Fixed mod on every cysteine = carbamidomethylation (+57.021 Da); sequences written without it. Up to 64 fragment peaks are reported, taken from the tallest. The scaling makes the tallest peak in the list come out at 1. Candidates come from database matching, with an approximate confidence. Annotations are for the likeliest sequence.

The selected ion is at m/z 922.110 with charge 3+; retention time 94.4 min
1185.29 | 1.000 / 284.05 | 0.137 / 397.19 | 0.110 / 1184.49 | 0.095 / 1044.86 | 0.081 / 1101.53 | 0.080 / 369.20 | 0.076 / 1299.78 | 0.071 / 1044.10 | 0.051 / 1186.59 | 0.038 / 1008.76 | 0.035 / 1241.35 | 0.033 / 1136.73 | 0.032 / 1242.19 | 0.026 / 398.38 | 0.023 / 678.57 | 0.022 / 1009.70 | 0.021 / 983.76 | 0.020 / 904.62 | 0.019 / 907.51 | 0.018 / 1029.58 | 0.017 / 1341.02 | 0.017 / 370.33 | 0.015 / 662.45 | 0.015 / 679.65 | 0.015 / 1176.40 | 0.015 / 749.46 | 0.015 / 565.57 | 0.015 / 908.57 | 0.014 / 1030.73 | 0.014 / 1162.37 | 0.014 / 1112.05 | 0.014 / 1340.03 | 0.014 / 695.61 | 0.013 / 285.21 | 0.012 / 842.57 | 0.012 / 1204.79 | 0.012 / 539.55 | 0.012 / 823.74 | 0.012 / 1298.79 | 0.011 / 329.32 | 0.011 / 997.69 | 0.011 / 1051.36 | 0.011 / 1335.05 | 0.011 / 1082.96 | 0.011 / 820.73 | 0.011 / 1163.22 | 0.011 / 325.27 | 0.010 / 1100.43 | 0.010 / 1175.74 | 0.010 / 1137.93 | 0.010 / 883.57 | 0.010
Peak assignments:
ion	m/z
y17^2	1008.76
y18^2 +A	1044.10
y21^2 +PAI	1184.49
y22^2 +L	1241.35
b3 +PAD	284.05
b4 +L	397.19
b7 +PAI	678.57
a4	369.20
b4 iso1	398.38
Best match: PADLPAIAADFVEDQEVCKNYAEAK, very strong
Formula: C121H186N30O42S | Intensity explained: 24% | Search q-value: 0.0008 | Source protein: Albumin (Alb, P07724) | Protein positions: 323-347 | Measured neutral mass: 2763.308 Da | Termini: one end was not made by the enzyme

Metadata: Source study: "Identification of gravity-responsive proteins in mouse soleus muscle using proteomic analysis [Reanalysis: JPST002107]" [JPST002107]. Sample: Mus musculus. Recorded for this sample: strain: C57BL/6J; material: soleus muscle; treatment: spaceflight. For digestion, trypsin was used. MS instrument: LTQ Orbitrap Elite. Fragments were measured at unit resolution, so match them within 0.5 m/z.